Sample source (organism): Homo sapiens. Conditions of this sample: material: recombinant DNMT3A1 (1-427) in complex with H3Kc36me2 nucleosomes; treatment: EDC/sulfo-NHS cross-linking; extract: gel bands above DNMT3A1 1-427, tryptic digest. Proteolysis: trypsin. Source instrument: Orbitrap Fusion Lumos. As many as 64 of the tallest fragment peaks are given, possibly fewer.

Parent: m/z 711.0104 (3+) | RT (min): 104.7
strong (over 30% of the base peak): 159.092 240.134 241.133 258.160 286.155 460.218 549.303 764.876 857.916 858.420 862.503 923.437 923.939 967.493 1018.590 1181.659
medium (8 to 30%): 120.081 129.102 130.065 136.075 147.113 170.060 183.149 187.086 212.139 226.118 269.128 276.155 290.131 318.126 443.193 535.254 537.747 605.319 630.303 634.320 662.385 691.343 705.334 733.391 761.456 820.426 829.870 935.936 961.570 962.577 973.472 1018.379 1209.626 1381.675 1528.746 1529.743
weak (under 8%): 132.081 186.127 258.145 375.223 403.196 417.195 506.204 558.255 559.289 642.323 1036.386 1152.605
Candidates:
1. WVMWFGDGK[Carbamidomethyl]FSVVC[Carbamidomethyl]VEK 90%
Modified residues: carbamidomethylation on K9 and carbamidomethylation on C14
Calculated monoisotopic mass: 2130.0067 Da
Precursor mass error: +1.3 ppm
Matched intensity: 56%
Backbone bonds with an ion: 14 of 16
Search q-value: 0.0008
Protein match: DNA (cytosine-5)-methyltransferase 3A (DNMT3A, Q9Y6K1)
Position in protein: 327-343
Organism: Homo sapiens
Order not fixed by the main ion series: W1-V2, G6-D7
Annotation: 258.160 [a2] | 923.939 [y15^2+ isotope] | 764.876 [y13^2+] | 923.437 [y15^2+] | 967.493 [y8] | 286.155 [b2] | 858.420 [y14^2+ isotope] | 159.092 [W immonium] | 857.916 [y14^2+] | 820.426 [y7] | 535.254 [y4] | 691.343 [y12^2+] | 634.320 [y5] | 290.131 [MW-28 internal] | 1381.675 [y12] | 318.126 [MW internal] | 1209.626 [y10] | 605.319 [y10^2+] | 705.334 [p-17^3+] | 276.155 [y2] | 129.102 [y1-18] | 1529.743 [y13 isotope] | 147.113 [y1] | 733.391 [y6] | 1528.746 [y13] | 120.081 [F immonium] | 1152.605 [y9] | 258.145 [y2-18] | 417.195 [b3] | 375.223 [y3] | 506.204 [WFGD internal]